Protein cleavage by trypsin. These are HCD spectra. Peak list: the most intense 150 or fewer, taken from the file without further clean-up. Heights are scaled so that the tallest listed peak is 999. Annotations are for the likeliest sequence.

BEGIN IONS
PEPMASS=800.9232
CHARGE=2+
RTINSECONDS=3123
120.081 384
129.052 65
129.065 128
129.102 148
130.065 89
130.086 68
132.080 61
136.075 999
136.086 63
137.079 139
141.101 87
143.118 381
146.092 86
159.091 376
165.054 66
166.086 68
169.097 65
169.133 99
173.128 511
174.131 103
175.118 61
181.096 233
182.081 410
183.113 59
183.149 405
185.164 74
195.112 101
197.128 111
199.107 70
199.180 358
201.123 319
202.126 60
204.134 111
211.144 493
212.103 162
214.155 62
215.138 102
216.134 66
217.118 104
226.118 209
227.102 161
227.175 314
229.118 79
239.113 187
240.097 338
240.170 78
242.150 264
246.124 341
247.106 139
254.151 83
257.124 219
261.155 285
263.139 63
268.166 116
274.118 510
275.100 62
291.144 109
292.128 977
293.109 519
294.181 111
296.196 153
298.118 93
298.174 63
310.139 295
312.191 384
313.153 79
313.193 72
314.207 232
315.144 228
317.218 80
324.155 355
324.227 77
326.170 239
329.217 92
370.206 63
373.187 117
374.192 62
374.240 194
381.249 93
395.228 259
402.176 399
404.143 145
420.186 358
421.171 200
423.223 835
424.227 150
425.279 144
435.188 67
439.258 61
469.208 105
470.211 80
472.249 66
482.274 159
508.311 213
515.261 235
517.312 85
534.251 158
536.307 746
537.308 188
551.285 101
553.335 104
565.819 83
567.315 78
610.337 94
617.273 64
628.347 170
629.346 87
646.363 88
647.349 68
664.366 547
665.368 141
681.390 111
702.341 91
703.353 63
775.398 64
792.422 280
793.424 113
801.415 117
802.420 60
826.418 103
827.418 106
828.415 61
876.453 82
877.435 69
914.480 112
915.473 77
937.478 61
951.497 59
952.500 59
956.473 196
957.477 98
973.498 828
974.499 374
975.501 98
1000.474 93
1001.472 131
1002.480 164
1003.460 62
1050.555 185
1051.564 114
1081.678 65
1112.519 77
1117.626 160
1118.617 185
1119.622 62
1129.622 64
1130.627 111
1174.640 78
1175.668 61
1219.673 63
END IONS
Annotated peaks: 182.081: y1 +Y, 310.139: y2 +Q, 551.285: y4 +IQ, 973.498: y8, 227.175: b2 +II, 314.207: b3 +S, 628.347: b5 +WQ, 951.497: b8 +PPE, 1050.555: b9 +V, 292.128: y2-H2O, 293.109: y2-NH3, 420.186: y3-H2O, 421.171: y3-NH3, 534.251: y4-NH3, 956.473: y8-NH3, 296.196: b3-H2O, 482.274: b4-H2O, 610.337: b5-H2O, 199.180: a2, 324.155: int(PPE), 326.170: int(PEV), 370.206: int(IQQ), 402.176: int(SWQ), 423.223: int(PPEV), 439.258: int(PEVI), 515.261: int(ISWQ), 536.307: int(PPEVI), 567.315: int(PEVIQ), 664.366: int(PPEVIQ), 136.075: Y immonium, 159.091: W immonium, 137.079: Y immonium isotope, 424.227: int(PPEV) isotope, 537.308: int(PPEVI) isotope, 629.346: b5 isotope, 665.368: int(PPEVIQ) isotope, 952.500: b8 isotope, 957.477: y8-NH3 isotope, 974.499: y8 isotope, 975.501: y8 2nd isotope, 1051.564: b9 isotope
Putative peptide: IISWQPPEVIQQY
Assignment confidence: 0.99
PTMs: none | Elemental formula: C76H113N17O21 | Mass error: +1.3 ppm | Backbone bonds with an ion: 7 of 12 | Precursor neutral mass: 1599.832 Da | Cleavage: one end was not made by the enzyme | Order taken from the database: W4-Q5, P6-E8, I10-Q11